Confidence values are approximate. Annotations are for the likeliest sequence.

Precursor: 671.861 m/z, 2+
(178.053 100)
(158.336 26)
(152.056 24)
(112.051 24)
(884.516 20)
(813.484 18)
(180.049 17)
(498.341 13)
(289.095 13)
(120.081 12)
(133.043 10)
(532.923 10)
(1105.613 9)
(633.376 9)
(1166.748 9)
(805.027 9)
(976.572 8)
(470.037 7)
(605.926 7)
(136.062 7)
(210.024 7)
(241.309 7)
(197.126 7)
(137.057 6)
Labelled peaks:
y4+: 498.341
y7+ +ESV: 813.484
y8+ +A: 884.516
Imm-C(cam): 133.043
Interpretation: VAC(cam)GAAESVPLIR (confidence 90%)
Modifications: carbamidomethylation on C3
Intensity explained: 16%
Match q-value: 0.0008
Organism: Escherichia coli
Observed mass: 1341.707 Da
Residues the ladder does not order: V1-A5, E7-V9, P10-R13

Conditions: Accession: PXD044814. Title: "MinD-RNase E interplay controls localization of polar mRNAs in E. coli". The sample analysed here came from Escherichia coli. Experimental condition: strain: chi1488 (minicell-producing); material: minicells (cell poles); extract: anti-GFP pull-down of MS2-GFP-bound RNA, on-bead tryptic digest. The protein sample was treated with trypsin for digestion. Instrument: Q Exactive Plus. Charge deconvolution was applied to those fragments whose charge was readable.